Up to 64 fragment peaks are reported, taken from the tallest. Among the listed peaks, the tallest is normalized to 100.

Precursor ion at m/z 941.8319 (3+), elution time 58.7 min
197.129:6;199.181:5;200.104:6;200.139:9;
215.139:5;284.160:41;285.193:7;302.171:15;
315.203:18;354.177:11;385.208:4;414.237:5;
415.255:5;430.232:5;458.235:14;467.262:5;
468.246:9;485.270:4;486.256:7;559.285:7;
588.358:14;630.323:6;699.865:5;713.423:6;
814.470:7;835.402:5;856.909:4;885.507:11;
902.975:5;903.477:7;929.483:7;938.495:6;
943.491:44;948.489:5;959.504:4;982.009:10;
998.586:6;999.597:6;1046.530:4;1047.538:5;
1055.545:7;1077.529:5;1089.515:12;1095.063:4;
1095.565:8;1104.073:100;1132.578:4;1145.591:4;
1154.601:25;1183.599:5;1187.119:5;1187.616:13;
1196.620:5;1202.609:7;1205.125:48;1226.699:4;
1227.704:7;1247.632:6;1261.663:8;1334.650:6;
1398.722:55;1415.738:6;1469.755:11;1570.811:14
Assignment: STLITTPFSATSTAAEVLTEVDLSGRR
Confidence: 0.90
Runners-up: none close
Modified residues: none
Calculated mass: 2822.4662 Da
Backbone bonds with an ion: 9 of 26
From protein: Probable oxidoreductase (FRAAL3850, Q0RJ22)
Position in protein: 2-28
Protein's organism: Frankia alni
Observed mass: 2822.474 Da
Explained peaks: 197.13 internal TL-H2O, 215.14 internal TL, 284.16 b3-H2O, 302.17 b3, 415.26 b4, 588.36 y5, 902.98 y17^2+, 903.48 y17^2+ isotope, 929.48 y18-H2O^2+, 938.50 y18^2+, 982.01 y19^2+, 1046.53 y20-H2O^2+, 1055.55 y20^2+, 1095.06 y21-H2O^2+, 1095.57 y21-NH3^2+, 1104.07 y21^2+, 1145.59 y22-H2O^2+, 1154.60 y22^2+, 1205.13 y23^2+, 1226.70 y11-H2O, 1261.66 y24^2+

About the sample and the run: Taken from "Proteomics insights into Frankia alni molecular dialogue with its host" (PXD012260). The sample comes from Frankia alni ACN14a. Conditions of this sample: strain: ACN14a. The protein sample was treated with trypsin for digestion. Spectrometer: Q Exactive.